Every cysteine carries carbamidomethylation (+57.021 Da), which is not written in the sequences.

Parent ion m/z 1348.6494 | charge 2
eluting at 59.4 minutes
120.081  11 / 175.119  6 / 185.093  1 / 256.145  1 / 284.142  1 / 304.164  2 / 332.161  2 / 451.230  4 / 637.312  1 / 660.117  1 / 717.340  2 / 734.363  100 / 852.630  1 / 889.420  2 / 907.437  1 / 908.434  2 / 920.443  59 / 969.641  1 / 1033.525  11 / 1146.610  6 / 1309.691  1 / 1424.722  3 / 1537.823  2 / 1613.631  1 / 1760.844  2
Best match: TTFFGGNSISM[+15.9949]IDYLIWPWFER
Chance of being right: 0.90
Other candidates: none in contention
Modifications: oxidation on M11
Molecular formula: C129H178N28O34S
Calculated monoisotopic mass: 2695.2781 Da
Mass error: +2.3 ppm
Share of listed intensity explained: 95%
Source protein: Glutathione S-transferase omega-1 (GSTO1, P78417)
Precursor neutral mass: 2695.284 Da
Residues whose order the peaks leave open: T1-I12
Explained peaks: 175.119: y1, 304.164: y2, 451.230: y3, 637.312: y4, 734.363: y5, 920.443: y6, 1033.525: y7, 1146.610: y8, 1309.691: y9, 1424.722: y10, 717.340: y5-17, 185.093: b2-18, 332.161: b3-18, 907.437: b9-18, 256.145: int. WP-28, 284.142: int. WP, 120.081: imm. F

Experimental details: The sample material stems from Homo sapiens. Proteins were proteolysed with trypsin. Ion dissociation was performed by HCD.